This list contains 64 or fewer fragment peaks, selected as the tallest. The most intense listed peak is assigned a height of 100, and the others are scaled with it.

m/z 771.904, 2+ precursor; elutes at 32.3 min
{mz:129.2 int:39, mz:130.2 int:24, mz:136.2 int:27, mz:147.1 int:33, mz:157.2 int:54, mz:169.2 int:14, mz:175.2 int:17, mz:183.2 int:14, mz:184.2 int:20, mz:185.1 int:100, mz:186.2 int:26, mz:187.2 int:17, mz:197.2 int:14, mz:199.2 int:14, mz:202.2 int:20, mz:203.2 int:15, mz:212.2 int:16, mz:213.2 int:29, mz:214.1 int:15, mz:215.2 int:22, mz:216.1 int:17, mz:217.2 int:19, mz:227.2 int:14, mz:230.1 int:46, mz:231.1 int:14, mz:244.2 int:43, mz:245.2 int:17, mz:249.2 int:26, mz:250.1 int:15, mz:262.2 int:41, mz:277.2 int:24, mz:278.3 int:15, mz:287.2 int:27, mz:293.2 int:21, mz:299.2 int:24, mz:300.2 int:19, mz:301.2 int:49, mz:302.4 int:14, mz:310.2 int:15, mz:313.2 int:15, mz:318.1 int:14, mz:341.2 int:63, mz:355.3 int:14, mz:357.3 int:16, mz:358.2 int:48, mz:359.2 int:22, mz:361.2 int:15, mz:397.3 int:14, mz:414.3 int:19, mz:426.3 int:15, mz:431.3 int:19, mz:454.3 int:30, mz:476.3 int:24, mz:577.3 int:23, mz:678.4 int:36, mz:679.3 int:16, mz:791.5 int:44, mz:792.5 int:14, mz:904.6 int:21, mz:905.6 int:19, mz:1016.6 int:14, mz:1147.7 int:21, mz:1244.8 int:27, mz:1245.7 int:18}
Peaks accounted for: 129.2 [y(1)-H2O], 147.1 [y(1)], 157.2 [a(2)], 185.1 [b(2)], 244.2 [y(2)-H2O], 262.2 [y(2)], 299.2 [b(3)], 361.2 [y(3)], 476.3 [y(4)], 577.3 [y(5)], 678.4 [y(6)], 679.3 [y(6) iso1], 791.5 [y(7)], 792.5 [y(7) iso1], 904.6 [y(8)], 1147.7 [y(10)], 1244.8 [y(11)], 1245.7 [y(11) iso1]
Top candidate: IANPDQLLTTDVDK
P(correct): 99%
Protein match: ATP-binding cassette sub-family D member 3 (LOC552495, A0A7M7RBV0) | Taxon: Apis mellifera | Neutral mass: 1541.793 Da | Residues the ladder does not order: I1-A2, D5-Q6

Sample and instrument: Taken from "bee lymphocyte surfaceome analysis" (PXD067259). Organism: Apis mellifera. Conditions of this sample: material: hemocytes; extract: cell-surface tryptic shaving peptides. enzyme=trypsin. Spectra from Orbitrap Exploris 240, fragmentation method HCD. Fragments were measured at unit resolution, so match them within 0.5 m/z.